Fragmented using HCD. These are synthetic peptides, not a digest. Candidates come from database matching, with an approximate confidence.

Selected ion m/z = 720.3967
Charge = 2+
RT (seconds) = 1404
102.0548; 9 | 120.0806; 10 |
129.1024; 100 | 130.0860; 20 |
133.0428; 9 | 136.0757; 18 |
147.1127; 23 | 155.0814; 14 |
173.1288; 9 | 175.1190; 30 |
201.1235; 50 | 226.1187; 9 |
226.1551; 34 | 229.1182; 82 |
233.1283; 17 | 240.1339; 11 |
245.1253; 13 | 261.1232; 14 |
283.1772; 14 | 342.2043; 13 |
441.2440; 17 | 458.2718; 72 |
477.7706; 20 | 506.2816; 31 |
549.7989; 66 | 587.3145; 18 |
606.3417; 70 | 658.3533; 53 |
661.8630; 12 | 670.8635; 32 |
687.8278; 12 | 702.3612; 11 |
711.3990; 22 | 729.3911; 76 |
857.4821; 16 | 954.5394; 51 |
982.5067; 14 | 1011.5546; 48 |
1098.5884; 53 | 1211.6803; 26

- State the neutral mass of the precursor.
  By the relation M = (m/z − 1.00728) × 2, M is 1438.779 Da.

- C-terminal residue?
  Arginine (R)

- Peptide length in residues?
  14 residues long.

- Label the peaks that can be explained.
  y(1) +R = 175.1190, y(4) +PVS = 458.2718, y(5) +E = 587.3145, y(6) +A = 658.3533, y(7) +A = 729.3911, y(8) +K = 857.4821, y(9) +P = 954.5394, y(9)++ = 477.7706, y(10) +G = 1011.5546, y(10)++ = 506.2816, y(11) +S = 1098.5884, y(11)++ = 549.7989, y(12) +L = 1211.6803, y(12)++ = 606.3417, y(13)++ +E = 670.8635, b(2) +VE = 229.1182, b(3) +L = 342.2043, b(7) = 711.3990, b(10) +AAE = 982.5067, y(2)-NH3 = 245.1253, y(4)-NH3 = 441.2440, y(13)-H2O++ = 661.8630, a(2) = 201.1235, int(GP) = 155.0814, int(PK) = 226.1551, int(GPK) = 283.1772, imm(E) = 102.0548

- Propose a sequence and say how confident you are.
  1. VELSGPKAAEPVSR, probability 0.99

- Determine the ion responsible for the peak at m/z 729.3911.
  The ion observed at m/z 729.3911 is y(7). It represents the last 7 residues (AAEPVSR), charge 1+.